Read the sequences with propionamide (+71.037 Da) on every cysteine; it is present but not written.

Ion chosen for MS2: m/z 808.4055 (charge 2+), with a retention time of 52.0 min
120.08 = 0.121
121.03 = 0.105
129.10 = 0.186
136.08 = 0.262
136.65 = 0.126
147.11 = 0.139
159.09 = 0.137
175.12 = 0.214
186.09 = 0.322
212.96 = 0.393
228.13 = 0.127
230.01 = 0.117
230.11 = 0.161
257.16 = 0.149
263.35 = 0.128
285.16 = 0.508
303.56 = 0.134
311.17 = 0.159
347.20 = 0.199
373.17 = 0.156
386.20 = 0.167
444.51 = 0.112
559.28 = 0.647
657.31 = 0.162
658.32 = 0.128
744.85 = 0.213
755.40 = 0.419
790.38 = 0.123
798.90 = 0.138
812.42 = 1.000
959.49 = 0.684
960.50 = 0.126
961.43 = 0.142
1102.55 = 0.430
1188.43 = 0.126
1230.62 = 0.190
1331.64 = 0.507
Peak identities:
| m/z | ion |
|---|---|
| 175.12 | y1 |
| 347.20 | y3 |
| 559.28 | y5 |
| 755.40 | y7 |
| 812.42 | y8 |
| 959.49 | y9 |
| 1102.55 | y10 |
| 1230.62 | y11 |
| 186.09 | b2 |
| 285.16 | b3 |
| 386.20 | b4 |
| 257.16 | a3 |
| 230.11 | TQ internal |
| 373.17 | TQE[+14.0157] internal |
| 120.08 | imm. F |
Peptide: NAVTQE[+14.0157]FGPVPDTAR (confidence 90%)
Formula: C70H110N20O24
Cleavages seen: 10 of 14
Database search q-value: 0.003
From protein: Aconitate hydratase, mitochondrial (ACO2, P20004)
Position in protein: 634-648

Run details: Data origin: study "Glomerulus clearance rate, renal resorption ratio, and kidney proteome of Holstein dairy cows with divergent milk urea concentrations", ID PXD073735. Derived from Bos taurus. The proteins underwent trypsin digestion. The mass spectrometer used for acquisition was Q Exactive HF.